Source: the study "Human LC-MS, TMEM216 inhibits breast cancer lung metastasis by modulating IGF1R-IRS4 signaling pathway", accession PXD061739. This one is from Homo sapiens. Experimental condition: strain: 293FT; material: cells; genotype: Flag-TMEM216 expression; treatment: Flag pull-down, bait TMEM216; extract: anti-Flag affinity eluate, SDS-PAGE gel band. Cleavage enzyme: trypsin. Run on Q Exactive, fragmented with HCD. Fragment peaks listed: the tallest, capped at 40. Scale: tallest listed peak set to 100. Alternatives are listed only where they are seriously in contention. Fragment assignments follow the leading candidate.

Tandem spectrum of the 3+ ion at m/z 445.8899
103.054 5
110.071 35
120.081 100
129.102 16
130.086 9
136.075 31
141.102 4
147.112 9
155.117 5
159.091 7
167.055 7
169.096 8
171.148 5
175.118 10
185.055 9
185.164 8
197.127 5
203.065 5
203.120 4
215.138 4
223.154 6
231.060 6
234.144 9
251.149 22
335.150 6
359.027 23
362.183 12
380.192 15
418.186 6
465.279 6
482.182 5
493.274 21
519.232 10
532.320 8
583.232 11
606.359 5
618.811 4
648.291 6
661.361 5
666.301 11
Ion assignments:
y1 175.118
y2 335.150
y3 482.182
y4 583.232
b2 251.149
b3 380.192
b4 493.274
b5 606.359
y3-CH4SO 418.186
y4-CH4SO 519.232
y5-CH4SO 666.301
b3-H2O 362.183
a2 223.154
a4 465.279
imm H 110.071
imm F 120.081
Peptide: HLEILFTM[Oxidation]C[Carbamidomethyl]R [99%]
PTMs: oxidation on M8 and carbamidomethylation on C9
Mass error: +0.3 ppm
Bonds covered: 8 of 9
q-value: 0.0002
Observed mass: 1334.648 Da